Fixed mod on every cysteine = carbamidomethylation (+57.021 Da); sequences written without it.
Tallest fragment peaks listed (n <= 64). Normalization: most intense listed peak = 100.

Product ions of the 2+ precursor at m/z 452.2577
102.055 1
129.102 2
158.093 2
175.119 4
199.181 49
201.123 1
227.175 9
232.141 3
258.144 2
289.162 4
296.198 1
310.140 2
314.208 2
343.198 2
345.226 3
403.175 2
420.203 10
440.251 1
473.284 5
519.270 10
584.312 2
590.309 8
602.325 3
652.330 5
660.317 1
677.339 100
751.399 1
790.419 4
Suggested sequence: LISAVMGGR
Certainty: 99%
PTMs: none | Elemental formula: C38H70N12O11S | Calculated mass: 902.5008 Da | Precursor error: +0.1 ppm | Cleavages seen: 8 of 8 | Source protein: D-alanyl-D-alanine carboxypeptidase DacA (dacA, P0AEB4) | Location: 264-272 | Species: Escherichia coli | Observed mass: 902.501 Da
Peaks accounted for: y1 175.119 | y2 232.141 | y3 289.162 | y4 420.203 | y5 519.270 | y6 590.309 | y7 677.339 | y8 790.419 | b2 227.175 | b3 314.208 | y1-NH3 158.093 | y4-NH3 403.175 | y7-NH3 660.317 | b3-H2O 296.198 | a2 199.181 | internal IS 201.123 | internal SAV 258.144

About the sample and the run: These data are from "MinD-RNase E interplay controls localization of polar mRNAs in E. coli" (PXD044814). Species of origin: Escherichia coli. Conditions of this sample: strain: chi1488 (minicell-producing); material: minicells (cell poles); extract: anti-GFP pull-down of MS2-GFP-bound RNA, on-bead tryptic digest. Digested with trypsin. The experiment used Q Exactive Plus as its mass spectrometer. These are deconvoluted peaks, so an ion of higher charge, the precursor included, can appear at its 1+ m/z.